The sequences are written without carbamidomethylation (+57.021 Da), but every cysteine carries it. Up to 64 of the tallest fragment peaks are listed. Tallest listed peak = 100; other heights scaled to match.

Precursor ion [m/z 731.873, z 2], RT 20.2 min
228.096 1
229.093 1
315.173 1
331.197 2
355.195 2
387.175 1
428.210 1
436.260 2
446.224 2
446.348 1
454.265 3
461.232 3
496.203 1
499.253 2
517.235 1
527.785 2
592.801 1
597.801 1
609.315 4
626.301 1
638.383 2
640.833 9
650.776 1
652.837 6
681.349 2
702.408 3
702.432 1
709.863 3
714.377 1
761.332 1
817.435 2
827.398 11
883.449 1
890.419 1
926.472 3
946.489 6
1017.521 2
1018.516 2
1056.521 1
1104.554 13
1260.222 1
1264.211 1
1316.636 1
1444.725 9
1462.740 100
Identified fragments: 461.232 = y4, 702.408 = y6, 817.435 = y7, 946.489 = y8, 1017.521 = y9, 1104.554 = y10, 609.315 = y11^2+, 652.837 = y12^2+, 681.349 = y13^2+, 446.224 = b5, 761.332 = b8, 1316.636 = b13, 228.096 = b3-18, 428.210 = b5-18, 499.253 = b6-18, 1462.740 = precursor, 1018.516 = y9 M+1
Suggested sequence: TGSLSAEDKLENAK (0.99)
Modifications: none
Backbone bonds with an ion: 10 of 13
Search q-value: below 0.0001
Order not shown by the fragments: K9-L10, E11-A13

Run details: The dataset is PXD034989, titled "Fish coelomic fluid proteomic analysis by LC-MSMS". The peptides result from digestion with trypsin. These spectra were measured on timsTOF Pro.